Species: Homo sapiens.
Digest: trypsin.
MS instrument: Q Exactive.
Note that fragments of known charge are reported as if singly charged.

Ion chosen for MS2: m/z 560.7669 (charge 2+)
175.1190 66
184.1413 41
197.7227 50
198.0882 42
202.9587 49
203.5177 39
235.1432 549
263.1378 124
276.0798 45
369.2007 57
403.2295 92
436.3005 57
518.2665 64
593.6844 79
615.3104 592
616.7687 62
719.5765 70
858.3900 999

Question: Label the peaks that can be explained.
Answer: [(175.1190, "y1 +R"), (403.2295, "y3 +LD"), (518.2665, "y4 +D"), (615.3104, "y5 +P"), (858.3900, "y7 +EN"), (263.1378, "b2 +YV"), (235.1432, "a2")]

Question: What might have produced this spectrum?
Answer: {"YVENPDLDR": "99%"}